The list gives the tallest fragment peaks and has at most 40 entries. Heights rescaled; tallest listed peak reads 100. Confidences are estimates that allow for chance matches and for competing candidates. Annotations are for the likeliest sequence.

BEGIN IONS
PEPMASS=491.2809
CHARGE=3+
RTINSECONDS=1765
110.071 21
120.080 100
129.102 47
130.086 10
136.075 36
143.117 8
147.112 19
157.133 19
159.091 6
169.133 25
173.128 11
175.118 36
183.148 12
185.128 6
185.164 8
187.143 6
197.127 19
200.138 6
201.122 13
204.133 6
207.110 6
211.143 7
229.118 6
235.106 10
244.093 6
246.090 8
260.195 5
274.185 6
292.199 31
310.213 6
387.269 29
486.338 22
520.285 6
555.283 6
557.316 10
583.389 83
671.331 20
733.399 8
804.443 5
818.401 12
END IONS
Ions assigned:
175.12 → y1 +R
274.19 → y2 +V
387.27 → y3 +I
486.34 → y4 +V
583.39 → y5 +P
292.20 → y5++
200.14 → b2 +AK
671.33 → b7
818.40 → b8 +F
169.13 → internal PV-CO
197.13 → internal PV
201.12 → internal VE-CO
229.12 → internal VE
244.09 → internal EGG
310.21 → internal PVI
120.08 → imm F
Potential peptides: {"AKVEGGEFAPVIVR": "99%"}
Modified residues: none | Molecular formula: C67H110N18O19 | Cleavages seen: 8 of 13 | Observed mass: 1470.821 Da | Stretches of unproven order: A1-K2, V3-E7

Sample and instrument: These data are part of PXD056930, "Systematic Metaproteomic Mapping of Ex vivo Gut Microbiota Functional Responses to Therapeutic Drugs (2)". Conditions of this sample: organism: human gut metagenome; material: feces (ex vivo cultured gut microbiota). Proteolytic enzyme: trypsin. The peptide ions were fragmented by HCD; the mass spectrometer was Orbitrap Exploris 480.